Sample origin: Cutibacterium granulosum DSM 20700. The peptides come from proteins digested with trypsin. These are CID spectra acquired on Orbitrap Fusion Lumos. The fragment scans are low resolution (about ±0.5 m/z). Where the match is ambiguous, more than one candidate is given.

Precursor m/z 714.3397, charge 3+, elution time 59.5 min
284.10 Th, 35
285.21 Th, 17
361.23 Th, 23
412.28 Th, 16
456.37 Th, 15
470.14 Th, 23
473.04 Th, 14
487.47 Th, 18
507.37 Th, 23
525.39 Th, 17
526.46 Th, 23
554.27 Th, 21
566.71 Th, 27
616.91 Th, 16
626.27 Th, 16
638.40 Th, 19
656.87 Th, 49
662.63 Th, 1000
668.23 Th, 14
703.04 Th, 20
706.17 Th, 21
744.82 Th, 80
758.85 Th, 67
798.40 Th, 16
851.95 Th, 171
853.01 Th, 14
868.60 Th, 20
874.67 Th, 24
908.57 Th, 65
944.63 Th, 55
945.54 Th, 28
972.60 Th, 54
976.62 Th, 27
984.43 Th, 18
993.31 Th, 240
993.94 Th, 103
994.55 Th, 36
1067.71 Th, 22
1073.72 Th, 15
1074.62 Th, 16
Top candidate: GVPWWAHAYEFENELHR
Match confidence: 0.90
Modified residues: none; Chemical formula: C101H133N27O26; Calculated mass: 2139.9915 Da; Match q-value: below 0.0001; Protein: Cysteine--tRNA ligase (cysS, U1GFK1); Observed mass: 2139.997 Da; Stretches of unproven order: G1-V2, P3-N13, E14-R17
Labelled peaks: 662.63 = y15+++ | 993.31 = y15++ | 554.27 = y4+